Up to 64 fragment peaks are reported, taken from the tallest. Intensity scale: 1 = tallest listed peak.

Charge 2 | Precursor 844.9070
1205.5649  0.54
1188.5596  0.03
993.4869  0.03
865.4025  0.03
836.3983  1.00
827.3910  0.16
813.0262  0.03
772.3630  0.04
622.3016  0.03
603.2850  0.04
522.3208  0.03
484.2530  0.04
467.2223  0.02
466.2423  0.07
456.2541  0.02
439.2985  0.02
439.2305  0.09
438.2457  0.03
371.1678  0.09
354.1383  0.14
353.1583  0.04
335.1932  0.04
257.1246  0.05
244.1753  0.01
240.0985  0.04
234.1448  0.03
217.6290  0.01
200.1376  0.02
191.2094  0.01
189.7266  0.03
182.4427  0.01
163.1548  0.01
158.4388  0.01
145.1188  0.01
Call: QQNIPDKNETGETSK
Match probability: 99%
Formula: C68H113N21O29 | Precursor mass error: -1.1 ppm | Explained intensity: 80% | Bond coverage: 7 of 14 | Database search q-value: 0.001
Assigned peaks: y2 at 234.1448, b2-NH3 at 240.0985, b2 at 257.1246, y3 at 335.1932, b3-H2O at 353.1583, b3-NH3 at 354.1383, b3 at 371.1678, a4 at 456.2541, b4-H2O at 466.2423, b4-NH3 at 467.2223, b4 at 484.2530, y11(2+) at 603.2850, y6 at 622.3016, y14-NH3(2+) at 772.3630, precursor-NH3(2+) at 836.3983, y9 at 993.4869, y11 at 1205.5649

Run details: The sample was sourced from Arabidopsis thaliana. Experimental condition: material: cell suspension culture; extract: GSrhino affinity purification, on-bead digest. The digesting enzyme was trypsin. Spectra were acquired on Q Exactive.